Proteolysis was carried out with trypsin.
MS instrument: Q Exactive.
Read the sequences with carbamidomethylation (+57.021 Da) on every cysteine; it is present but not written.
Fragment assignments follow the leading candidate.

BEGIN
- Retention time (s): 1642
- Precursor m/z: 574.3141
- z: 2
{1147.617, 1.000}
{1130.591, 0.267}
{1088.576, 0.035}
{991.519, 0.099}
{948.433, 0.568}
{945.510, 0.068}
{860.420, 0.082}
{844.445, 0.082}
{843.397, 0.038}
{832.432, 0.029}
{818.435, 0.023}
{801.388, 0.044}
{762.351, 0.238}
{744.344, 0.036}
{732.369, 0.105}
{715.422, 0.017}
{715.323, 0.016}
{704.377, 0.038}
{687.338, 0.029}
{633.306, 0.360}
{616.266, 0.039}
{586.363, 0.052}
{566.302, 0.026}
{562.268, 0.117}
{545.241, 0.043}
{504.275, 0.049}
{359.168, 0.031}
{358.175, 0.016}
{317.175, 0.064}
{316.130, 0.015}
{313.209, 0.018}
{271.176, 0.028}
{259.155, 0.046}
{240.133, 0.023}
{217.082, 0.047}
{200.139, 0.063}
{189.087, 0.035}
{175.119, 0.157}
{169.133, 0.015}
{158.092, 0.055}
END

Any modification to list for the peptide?
No modifications to list.

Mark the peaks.
158.092 y1-NH3 | 175.119 y1 | 271.176 y2-NH3 | 358.175 b6-NH3^2 | 545.241 b4-NH3 | 562.268 b4 | 586.363 y5 | 616.266 b5-NH3 | 633.306 b5 | 715.422 y6 | 732.369 b6 | 832.432 a7 | 843.397 b7-NH3 | 844.445 y7 | 860.420 b7 | 991.519 y8 | 1147.617 p

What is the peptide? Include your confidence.
RFEEAVQLR
P(correct): 99%

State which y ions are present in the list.
y1, y5, y6, y7 and y8.

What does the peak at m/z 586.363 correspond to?
The m/z 586.363 peak is y5, meaning the last 5 residues (AVQLR), charge 1+.

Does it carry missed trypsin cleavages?
n = 1; after R1.

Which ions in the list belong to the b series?
b4, b5, b6 and b7.